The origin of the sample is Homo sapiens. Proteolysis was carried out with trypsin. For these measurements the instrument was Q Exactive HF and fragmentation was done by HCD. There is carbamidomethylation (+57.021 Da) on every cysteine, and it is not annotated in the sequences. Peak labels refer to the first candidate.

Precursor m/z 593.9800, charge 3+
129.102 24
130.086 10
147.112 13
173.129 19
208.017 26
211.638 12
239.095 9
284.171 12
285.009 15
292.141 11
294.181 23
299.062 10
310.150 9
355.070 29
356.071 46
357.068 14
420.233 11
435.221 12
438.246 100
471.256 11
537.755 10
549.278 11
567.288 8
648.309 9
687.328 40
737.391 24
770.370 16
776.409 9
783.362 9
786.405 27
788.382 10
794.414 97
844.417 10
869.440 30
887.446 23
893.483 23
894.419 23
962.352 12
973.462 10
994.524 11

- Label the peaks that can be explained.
  147.112  y1
284.171  y2
438.246  y4
567.288  y5
737.391  y7
794.414  y8
893.483  y9
994.524  y10
471.256  b5
687.328  b7
786.405  b8
887.446  b9
130.086  y1-NH3
420.233  y4-H2O
549.278  y5-H2O
776.409  y8-H2O
869.440  b9-H2O
435.221  b9-H2O++
129.102  a2
292.141  int(PGH)

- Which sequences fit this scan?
  VGGKESEVTVGGLEPGHK [99%]

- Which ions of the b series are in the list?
  b5, b7, b8 and b9.

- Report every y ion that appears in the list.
  y1, y2, y4, y5, y7, y8, y9 and y10.

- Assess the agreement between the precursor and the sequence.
  Calculated m/z 593.9794 implies an error of +1.1 ppm.

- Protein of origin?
  Tenascin-X (TNXB, P22105), residues 1418 to 1435.